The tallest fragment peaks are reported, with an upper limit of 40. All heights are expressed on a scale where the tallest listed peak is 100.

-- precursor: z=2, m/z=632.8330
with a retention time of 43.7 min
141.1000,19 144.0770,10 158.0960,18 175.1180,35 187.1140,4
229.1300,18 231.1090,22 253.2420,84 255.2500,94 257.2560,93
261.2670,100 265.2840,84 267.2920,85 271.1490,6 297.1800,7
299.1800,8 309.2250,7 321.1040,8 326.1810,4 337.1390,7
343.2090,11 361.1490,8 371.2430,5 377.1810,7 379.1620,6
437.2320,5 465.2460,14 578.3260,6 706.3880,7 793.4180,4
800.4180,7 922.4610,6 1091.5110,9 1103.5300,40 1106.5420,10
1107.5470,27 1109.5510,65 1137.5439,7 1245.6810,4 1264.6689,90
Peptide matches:
1) [TMTpro]-C[Carbamidomethyl]LQSEPAR | 0.90
Modified residues: a TMTpro tag on the N-terminus and carbamidomethylation on C1
Theoretical neutral mass: 1263.6566 Da
Bond coverage: 6 of 7
Marked peaks: y1 (175.1180), y2-NH3 (229.1300), y3-NH3 (326.1810), y3 (343.2090), b1 (465.2460), b2 (578.3260), b3 (706.3880), b4 (793.4180), y7 (800.4180), b5 (922.4610), prec (1264.6689)

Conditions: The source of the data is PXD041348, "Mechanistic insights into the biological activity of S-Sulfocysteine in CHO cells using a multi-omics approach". This sample is of Cricetulus griseus origin. Conditions of this sample: run type: fraction series; strain: CHO-K1 GS; material: cells; extract: tryptic peptides, high pH reversed-phase fraction; fraction: fraction 2. Proteolysis was carried out with trypsin. Tandem mass spectra were obtained on timsTOF Pro.